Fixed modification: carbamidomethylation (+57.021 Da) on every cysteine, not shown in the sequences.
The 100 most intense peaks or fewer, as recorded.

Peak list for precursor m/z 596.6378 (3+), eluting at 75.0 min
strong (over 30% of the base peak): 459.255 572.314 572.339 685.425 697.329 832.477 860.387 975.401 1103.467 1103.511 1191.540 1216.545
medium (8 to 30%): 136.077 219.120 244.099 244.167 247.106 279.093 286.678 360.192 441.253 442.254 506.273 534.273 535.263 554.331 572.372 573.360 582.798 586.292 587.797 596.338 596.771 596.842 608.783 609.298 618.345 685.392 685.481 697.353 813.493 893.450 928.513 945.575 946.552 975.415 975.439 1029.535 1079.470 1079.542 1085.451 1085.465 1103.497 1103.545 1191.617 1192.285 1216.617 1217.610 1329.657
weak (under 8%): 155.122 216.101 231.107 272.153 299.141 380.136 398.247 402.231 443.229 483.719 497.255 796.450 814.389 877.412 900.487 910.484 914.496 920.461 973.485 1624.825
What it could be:
#1 FRTEYYDQIIGGTPK | high
Modifications: none
Chemical formula: C82H122N20O25
Precursor mass error: +1.4 ppm
Bond coverage: 9 of 14
Protein match: Uncharacterized protein (D915_000174, A0A4E0RKP4)
Position in protein: 765-779
Species: Fasciola hepatica
Order taken from the database: F1-E4, G12-T13, P14-K15
What each peak is: imm(Y) = 136.077, y2 = 244.167, y6++ = 286.678, y8-H2O++ = 398.247, y4 = 402.231, y5-H2O = 441.253, y5 = 459.255, a4 = 506.273, b4 = 534.273, y6-H2O = 554.331, y6 = 572.339, b9++ = 608.783, y7 = 685.425, b5 = 697.329, y8-NH3 = 796.450, y8 = 813.493, b6 = 860.387, y9-H2O = 910.484, y9 = 928.513, b7 = 975.415, b8-H2O = 1085.465, b8 = 1103.467, b9 = 1216.545, b10 = 1329.657

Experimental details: The specimen is from Fasciola hepatica. Experimental condition: material: extracellular vesicles from excretory-secretory products; time: adult stage, 5 h culture; extract: gravity flow dialysis isolation. Peptides were generated by digestion with trypsin.